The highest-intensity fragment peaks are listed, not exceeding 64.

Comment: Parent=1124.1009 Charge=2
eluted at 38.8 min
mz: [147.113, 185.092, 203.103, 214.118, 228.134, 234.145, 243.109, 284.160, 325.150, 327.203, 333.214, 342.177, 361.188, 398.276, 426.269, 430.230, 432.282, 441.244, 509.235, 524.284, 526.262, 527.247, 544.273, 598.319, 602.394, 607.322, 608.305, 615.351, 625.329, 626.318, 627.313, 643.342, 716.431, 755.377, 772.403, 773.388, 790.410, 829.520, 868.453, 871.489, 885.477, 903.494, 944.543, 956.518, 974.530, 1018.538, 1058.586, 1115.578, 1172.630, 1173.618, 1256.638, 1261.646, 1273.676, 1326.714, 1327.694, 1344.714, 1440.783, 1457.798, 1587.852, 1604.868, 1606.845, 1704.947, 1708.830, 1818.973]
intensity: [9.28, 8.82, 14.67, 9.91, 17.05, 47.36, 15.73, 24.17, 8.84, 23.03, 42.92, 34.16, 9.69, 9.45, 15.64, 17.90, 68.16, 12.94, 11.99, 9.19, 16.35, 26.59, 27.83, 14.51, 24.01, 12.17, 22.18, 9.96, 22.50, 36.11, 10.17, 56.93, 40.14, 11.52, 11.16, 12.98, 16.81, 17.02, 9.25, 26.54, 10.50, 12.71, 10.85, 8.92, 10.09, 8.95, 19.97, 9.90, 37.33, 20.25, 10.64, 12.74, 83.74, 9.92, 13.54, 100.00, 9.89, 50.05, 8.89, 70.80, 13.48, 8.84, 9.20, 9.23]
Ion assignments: y1 +K (147.113), y2 +S (234.145), y3 +V (333.214), y4 +V (432.282), y6 +GI (602.394), y7 +N (716.431), y8 +I (829.520), y9 +D (944.543), y10 +N (1058.586), y11 +N (1172.630), y12 +T (1273.676), y13 +A (1344.714), y14 +L (1457.798), y15 +F (1604.868), b2 +TT (203.103), b4 +VQ (430.230), b5 +N (544.273), b6 +V (643.342), b7 +F (790.410), b8 +L (903.494), b9 +A (974.530), y13-H2O (1326.714), y13-NH3 (1327.694), y14-NH3 (1440.783), y15-NH3 (1587.852), b2-H2O (185.092), b3-H2O (284.160), b5-H2O (526.262), b5-NH3 (527.247), b6-H2O (625.329), b6-NH3 (626.318), b7-H2O (772.403), b7-NH3 (773.388), b8-H2O (885.477), b9-H2O (956.518), a6 (615.351), int NV (214.118), int VQ (228.134), int QN (243.109), int VQN (342.177), int NVF (361.188), int VQNV (441.244)
Assignment: TTVQNVFLATNNDINGIVVSK (99%)
Mods: none | Elemental formula: C98H163N27O33 | Calculated mass: 2246.1907 Da | Mass error: -1.5 ppm | Backbone bonds with an ion: 17 of 20 | From protein: Secreted protein (Celly_2131, F0REX7) | Species: Cellulophaga lytica

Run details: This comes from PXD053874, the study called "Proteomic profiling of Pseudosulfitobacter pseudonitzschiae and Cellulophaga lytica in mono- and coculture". The study covers Cellulophaga lytica and Pseudosulfitobacter pseudonitzschiae. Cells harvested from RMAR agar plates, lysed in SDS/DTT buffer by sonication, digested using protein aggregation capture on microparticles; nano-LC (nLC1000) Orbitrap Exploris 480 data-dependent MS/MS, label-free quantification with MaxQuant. The sample: material: cells from agar colonies; medium: RMAR agar (1.2% agar). The proteins had been digested by trypsin. Acquisition: HCD on Orbitrap Exploris 480.